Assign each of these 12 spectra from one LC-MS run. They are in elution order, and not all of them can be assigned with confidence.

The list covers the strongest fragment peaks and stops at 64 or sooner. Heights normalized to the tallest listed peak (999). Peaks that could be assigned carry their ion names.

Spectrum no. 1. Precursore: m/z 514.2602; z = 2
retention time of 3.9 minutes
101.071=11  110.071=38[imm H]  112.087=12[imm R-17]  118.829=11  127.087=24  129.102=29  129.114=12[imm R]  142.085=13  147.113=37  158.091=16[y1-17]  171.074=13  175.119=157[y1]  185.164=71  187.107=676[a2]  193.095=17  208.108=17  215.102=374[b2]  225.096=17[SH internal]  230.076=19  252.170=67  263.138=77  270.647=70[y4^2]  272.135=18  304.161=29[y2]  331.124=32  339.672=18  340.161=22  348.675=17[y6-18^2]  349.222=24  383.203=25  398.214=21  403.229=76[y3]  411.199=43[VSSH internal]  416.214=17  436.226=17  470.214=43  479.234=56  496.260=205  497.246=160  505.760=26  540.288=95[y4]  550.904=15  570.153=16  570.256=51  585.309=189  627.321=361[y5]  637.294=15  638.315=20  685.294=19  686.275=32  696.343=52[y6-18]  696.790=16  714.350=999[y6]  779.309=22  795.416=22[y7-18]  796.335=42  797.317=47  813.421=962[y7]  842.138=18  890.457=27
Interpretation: DVVSSHVER 95%

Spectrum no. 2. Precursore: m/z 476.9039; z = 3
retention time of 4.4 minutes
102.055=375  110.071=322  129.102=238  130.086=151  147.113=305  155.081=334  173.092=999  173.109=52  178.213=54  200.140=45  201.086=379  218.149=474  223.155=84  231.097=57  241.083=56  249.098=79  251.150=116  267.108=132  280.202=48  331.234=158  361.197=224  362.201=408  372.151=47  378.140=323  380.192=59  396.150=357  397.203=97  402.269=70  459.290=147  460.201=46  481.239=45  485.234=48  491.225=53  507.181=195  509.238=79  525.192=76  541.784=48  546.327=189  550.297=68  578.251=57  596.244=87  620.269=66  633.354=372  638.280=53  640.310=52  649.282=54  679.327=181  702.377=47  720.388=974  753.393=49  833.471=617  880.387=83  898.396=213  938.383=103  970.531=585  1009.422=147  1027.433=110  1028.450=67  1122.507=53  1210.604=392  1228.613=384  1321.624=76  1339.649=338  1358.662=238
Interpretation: no confident match

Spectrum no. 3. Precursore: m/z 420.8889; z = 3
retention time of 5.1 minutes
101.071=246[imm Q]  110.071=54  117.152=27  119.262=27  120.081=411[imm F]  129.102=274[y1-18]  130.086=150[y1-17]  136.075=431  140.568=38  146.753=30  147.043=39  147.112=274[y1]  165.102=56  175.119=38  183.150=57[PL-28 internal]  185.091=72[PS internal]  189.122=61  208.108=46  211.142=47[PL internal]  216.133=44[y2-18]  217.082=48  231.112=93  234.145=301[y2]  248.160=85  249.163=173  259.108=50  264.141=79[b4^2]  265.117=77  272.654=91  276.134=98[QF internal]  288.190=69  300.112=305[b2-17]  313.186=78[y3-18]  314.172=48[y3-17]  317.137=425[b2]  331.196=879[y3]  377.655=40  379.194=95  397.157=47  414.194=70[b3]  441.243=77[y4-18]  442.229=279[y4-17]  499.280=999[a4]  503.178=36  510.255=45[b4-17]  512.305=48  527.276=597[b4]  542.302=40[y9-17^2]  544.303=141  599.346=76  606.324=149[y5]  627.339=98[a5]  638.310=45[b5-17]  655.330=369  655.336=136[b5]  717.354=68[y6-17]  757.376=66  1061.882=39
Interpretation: C(cam)RPLQFQPSK 99%

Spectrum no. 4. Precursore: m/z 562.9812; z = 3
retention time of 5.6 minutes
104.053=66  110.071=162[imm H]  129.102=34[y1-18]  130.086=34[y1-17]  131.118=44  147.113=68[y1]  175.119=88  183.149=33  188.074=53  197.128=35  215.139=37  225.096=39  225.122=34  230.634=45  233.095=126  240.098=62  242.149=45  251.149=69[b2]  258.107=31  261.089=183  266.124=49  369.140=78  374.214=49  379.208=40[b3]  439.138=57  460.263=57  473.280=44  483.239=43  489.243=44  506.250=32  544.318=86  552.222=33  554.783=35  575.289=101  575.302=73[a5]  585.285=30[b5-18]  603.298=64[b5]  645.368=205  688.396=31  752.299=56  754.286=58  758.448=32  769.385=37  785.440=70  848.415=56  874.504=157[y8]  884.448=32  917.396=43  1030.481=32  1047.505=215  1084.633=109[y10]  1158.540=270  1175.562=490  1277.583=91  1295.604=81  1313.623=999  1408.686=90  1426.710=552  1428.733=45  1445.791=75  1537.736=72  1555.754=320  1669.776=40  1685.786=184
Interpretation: LHQSHPLSATQIQVK 90%

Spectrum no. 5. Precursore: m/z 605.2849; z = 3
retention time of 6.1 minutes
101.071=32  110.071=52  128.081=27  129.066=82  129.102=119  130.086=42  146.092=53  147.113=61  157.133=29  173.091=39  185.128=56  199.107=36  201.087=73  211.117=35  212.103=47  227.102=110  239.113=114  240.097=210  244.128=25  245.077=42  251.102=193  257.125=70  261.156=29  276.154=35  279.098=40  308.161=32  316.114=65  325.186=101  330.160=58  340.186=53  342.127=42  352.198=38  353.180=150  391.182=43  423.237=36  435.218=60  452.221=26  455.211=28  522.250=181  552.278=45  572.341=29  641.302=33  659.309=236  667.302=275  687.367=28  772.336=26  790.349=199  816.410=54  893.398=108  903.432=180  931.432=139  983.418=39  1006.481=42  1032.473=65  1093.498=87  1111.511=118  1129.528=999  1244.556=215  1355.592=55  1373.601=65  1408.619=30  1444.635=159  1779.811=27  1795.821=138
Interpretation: not identified

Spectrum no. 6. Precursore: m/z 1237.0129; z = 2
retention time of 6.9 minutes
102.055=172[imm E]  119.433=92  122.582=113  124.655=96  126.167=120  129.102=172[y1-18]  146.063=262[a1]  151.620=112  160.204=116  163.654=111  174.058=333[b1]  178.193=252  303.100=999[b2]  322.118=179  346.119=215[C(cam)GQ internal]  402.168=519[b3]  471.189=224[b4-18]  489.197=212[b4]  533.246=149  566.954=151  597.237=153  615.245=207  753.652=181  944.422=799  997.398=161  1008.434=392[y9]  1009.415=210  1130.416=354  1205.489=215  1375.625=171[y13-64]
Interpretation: (ac)-MEVSC(cam)GQAESSEKPNAEDM(ox)TSK 60%

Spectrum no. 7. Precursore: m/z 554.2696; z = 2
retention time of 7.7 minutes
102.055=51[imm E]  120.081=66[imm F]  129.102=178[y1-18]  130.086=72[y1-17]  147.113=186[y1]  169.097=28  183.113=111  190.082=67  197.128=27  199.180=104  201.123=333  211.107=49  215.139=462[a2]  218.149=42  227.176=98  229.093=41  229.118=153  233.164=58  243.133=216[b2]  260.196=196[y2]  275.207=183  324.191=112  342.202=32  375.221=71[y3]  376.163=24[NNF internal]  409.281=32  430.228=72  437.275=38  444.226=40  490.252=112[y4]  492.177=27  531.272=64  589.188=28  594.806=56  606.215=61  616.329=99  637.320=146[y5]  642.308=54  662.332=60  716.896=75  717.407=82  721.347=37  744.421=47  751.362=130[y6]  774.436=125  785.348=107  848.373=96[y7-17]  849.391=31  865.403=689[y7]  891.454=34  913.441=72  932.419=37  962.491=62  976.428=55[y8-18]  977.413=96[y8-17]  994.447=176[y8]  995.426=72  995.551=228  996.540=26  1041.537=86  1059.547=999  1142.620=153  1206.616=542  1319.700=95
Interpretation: LENNFDDIK 99%

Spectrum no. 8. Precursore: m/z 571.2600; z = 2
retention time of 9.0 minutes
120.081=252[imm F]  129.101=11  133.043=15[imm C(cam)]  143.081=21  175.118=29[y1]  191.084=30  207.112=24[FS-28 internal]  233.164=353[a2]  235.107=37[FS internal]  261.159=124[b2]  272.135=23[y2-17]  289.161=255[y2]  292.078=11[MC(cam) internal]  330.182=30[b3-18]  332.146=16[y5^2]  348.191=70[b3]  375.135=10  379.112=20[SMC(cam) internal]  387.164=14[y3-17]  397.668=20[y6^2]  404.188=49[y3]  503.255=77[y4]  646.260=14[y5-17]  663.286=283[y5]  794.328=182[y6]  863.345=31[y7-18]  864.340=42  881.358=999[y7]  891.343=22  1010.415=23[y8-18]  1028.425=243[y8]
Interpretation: IFSMC(cam)VDNR 99%

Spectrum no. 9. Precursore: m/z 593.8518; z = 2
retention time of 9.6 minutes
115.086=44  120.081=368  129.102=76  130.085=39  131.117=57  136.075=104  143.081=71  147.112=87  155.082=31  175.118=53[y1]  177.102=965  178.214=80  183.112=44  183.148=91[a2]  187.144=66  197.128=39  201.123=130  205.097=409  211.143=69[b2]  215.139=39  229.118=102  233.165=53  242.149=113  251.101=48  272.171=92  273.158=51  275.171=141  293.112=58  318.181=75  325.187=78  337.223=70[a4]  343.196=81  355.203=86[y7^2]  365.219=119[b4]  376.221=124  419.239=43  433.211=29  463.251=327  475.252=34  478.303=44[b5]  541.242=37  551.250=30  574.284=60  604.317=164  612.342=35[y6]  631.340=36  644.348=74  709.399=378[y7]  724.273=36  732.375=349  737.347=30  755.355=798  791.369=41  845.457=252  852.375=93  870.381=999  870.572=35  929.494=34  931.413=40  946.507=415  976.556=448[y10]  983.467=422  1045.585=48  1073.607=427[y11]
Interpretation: IPPGIPPGVPSR 60%

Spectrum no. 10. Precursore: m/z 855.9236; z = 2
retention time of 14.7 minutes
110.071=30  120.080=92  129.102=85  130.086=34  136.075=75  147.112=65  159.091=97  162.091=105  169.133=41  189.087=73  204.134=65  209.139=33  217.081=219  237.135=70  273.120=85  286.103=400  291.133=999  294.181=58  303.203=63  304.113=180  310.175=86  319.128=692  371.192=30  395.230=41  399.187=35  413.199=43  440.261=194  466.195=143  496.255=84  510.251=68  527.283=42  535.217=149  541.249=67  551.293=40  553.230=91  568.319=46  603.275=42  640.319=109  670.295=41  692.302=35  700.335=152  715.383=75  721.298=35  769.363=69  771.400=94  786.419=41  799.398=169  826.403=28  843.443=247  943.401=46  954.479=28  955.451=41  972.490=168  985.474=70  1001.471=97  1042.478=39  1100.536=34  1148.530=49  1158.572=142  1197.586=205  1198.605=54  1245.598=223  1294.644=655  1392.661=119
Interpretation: unidentified

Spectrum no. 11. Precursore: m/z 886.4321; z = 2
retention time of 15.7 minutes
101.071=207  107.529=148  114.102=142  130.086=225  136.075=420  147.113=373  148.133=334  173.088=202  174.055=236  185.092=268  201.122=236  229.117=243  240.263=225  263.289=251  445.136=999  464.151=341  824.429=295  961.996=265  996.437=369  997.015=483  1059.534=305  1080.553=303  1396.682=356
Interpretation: unknown

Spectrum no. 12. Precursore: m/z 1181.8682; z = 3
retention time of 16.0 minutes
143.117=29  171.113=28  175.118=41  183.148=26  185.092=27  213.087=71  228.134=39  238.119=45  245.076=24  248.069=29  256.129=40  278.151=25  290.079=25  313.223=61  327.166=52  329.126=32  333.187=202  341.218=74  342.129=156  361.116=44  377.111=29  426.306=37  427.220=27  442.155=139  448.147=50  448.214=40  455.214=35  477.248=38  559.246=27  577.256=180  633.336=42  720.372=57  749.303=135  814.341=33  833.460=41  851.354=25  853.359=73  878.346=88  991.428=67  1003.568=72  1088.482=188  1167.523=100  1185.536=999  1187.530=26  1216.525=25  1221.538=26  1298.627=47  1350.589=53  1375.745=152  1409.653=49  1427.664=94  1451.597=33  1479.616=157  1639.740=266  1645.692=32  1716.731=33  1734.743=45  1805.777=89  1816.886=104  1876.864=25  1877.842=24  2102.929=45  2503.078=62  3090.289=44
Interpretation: not identified

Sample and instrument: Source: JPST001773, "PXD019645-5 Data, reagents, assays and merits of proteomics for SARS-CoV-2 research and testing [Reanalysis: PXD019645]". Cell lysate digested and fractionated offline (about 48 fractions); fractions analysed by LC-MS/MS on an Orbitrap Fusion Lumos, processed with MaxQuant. Digestion: trypsin. The data come from Orbitrap Fusion Lumos.